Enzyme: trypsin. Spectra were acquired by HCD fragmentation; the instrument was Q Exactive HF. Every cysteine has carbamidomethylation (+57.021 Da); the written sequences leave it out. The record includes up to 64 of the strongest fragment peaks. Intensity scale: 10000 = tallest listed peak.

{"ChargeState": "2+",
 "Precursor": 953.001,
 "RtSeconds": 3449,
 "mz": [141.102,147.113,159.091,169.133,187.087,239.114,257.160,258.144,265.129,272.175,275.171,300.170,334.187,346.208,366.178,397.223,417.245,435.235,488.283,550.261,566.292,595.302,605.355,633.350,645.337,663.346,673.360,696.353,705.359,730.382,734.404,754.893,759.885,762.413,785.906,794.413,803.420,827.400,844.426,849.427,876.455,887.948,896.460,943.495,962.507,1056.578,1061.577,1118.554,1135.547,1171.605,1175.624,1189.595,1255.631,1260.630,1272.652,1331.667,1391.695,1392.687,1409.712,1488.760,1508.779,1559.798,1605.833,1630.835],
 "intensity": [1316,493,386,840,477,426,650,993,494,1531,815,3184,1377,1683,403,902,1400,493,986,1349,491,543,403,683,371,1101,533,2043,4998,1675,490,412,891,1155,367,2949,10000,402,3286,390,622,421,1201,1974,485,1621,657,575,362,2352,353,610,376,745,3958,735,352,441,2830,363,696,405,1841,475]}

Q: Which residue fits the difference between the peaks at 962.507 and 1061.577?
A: The step is 99.070; valine (V) has residue mass 99.068 and matches it.

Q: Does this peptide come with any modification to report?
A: No, there is none to report.

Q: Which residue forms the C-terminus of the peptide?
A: K, lysine.

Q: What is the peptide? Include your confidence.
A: LWPVHTDLVNGGQAAAQK - 99%

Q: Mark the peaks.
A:
* 803.420 = y16²⁺
* 705.359 = y14²⁺
* 1272.652 = y13
* 844.426 = y9
* 300.170 = b2
* 794.413 = y16-H2O²⁺
* 1409.712 = y14
* 1171.605 = y12
* 696.353 = y14-H2O²⁺
* 943.495 = y10
* 1605.833 = y16
* 346.208 = y3
* 730.382 = y8
* 1056.578 = y11
* 272.175 = a2
* 417.245 = y4
* 334.187 = internal PVH
* 550.261 = internal PVHTD
* 896.460 = y17²⁺
* 663.346 = internal PVHTDL
* 258.144 = y2-NH3
* 488.283 = y5
* 397.223 = b3
* 275.171 = y2
* 1508.779 = y15
* 633.350 = b5
* 1061.577 = b9
* 257.160 = y2-H2O
* 673.360 = y7
* 147.113 = y1
* 435.235 = internal PVHT
* 734.404 = b6
* 962.507 = b8
* 1630.835 = b16
* 1392.687 = y14-NH3
* 239.114 = internal HT
* 887.948 = y17-NH3²⁺
* 754.893 = y15²⁺
* 1559.798 = b15
* 605.355 = a5
* 827.400 = y9-NH3
* 849.427 = b7
* 159.091 = immonium W
* 1255.631 = y13-NH3
* 645.337 = b12²⁺
* 1488.760 = b14
* 1175.624 = b10
* 1391.695 = y14-H2O

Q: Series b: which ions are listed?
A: b2, b3, b5, b6, b7, b8, b9, b10, b12, b14, b15 and b16.

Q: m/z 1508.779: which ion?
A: The identity of the m/z 1508.779 peak is y15: the last 15 residues (VHTDLVNGGQAAAQK), charge 1+.